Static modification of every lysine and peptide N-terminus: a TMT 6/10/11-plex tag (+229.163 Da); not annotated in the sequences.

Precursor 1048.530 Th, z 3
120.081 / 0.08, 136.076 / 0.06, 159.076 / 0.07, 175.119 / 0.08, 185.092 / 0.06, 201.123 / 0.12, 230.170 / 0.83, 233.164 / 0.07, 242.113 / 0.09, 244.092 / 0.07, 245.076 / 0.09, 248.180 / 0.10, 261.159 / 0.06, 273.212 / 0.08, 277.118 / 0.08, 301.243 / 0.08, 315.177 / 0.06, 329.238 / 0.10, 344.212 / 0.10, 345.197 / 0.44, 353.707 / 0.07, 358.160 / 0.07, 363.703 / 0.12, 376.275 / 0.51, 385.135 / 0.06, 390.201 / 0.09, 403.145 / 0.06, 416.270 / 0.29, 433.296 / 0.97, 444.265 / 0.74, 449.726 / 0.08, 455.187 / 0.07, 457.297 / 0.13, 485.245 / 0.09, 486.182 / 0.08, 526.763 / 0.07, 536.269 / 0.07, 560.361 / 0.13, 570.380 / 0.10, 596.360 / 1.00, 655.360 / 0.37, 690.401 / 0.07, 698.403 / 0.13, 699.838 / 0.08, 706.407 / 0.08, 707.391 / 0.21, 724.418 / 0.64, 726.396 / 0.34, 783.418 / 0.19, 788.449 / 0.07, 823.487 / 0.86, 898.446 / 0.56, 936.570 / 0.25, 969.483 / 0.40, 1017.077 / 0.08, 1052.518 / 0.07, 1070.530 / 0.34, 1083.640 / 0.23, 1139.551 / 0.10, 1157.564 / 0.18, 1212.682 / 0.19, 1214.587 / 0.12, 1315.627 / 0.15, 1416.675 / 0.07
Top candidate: DVPNAGDATSGTTGTEDIEFIVQYGK
Estimated confidence: confident
Chemical formula: C131[13C]8H217N31[15N]2O49
Monoisotopic mass: 3142.5712 Da
Explained intensity: 84%
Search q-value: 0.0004
From protein: Uncharacterized protein, isoform B (CT39634, Q7KUK9)
Order not fixed by the main ion series: P3-N4, G14-I18
Explained peaks: immonium F 120.081, immonium Y 136.076, internal GT 159.076, whole tag 230.170, internal FI-CO 233.164, internal AGD 244.092, internal ED 245.076, internal FI 261.159, internal EF 277.118, b1 345.197, internal EDI 358.160, y1 376.275, internal IEF 390.201, internal GTED 403.145, a2 416.270, y2 433.296, b2 444.265, internal PNAGD 455.187, y3 596.360, b4 655.360, a5 698.403, y4-H2O 706.407, y4-NH3 707.391, y4 724.418, b5 726.396, b6 783.418, y5 823.487, b7 898.446, y6 936.570, b8 969.483, b9-H2O 1052.518, b9 1070.530, y7 1083.640, b10-H2O 1139.551, b10 1157.564, y8 1212.682, b11 1214.587, b12 1315.627, b13 1416.675

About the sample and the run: This one is from Drosophila melanogaster. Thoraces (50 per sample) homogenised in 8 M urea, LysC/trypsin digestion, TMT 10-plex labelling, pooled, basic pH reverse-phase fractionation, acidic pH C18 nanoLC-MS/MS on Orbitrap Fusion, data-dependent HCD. Experimental condition: run type: fraction series; strain: w1118; material: thorax (skeletal muscle), male; mixed conditions: age 1 week and 8 weeks; fraction: 8. Enzyme used for proteolysis: trypsin. The instrument was Orbitrap Fusion, and the fragmentation method was HCD.